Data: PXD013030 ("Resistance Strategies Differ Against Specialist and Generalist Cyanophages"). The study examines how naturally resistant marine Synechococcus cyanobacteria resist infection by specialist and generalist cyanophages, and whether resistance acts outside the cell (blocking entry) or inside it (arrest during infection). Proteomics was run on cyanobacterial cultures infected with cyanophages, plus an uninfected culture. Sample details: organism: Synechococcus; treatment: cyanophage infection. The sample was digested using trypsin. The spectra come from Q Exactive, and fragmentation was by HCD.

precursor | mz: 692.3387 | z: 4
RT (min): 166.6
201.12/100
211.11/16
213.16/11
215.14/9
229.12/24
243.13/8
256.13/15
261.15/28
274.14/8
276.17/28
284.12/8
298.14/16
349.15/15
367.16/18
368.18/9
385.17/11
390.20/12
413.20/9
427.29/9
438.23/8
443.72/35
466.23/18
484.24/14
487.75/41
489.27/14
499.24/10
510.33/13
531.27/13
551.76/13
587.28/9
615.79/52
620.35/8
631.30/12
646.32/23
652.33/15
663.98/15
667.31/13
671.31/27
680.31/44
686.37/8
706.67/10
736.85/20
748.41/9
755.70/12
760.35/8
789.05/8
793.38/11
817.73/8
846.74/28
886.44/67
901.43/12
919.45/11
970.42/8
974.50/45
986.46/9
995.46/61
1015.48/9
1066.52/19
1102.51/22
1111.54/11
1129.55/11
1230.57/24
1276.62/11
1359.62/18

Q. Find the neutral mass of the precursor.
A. Taking the proton mass 1.00728 off the m/z and then multiplying by 4 gives 2765.326 Da.

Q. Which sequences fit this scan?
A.
- EVSSVFKPGESFIEGASEPHYVENK - firm

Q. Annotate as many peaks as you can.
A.
201.12: a(2)
211.11: b(2)-H2O
215.14: internal-IE-CO
229.12: b(2)
243.13: internal-IE
256.13: internal-VSS-H2O
261.15: y(2)
274.14: internal-VSS
276.17: internal-FK
284.12: internal-PGE
298.14: b(3)-H2O
385.17: b(4)-H2O
390.20: y(3)
443.72: y(7)++
484.24: b(5)-H2O
489.27: y(4)
551.76: y(9)++
587.28: y(10)++
615.79: y(11)++
631.30: b(6)-H2O
652.33: y(5)
663.98: y(18)+++
671.31: y(12)-H2O++
680.31: y(12)++
706.67: y(19)+++
736.85: y(13)++
755.70: y(20)+++
817.73: y(22)+++
846.74: y(23)+++
886.44: y(7)
986.46: y(18)-H2O++
995.46: y(18)++
1015.48: y(8)
1102.51: y(9)
1129.55: b(11)-H2O
1230.57: y(11)
1276.62: b(12)-H2O
1359.62: y(12)

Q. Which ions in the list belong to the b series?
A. b2.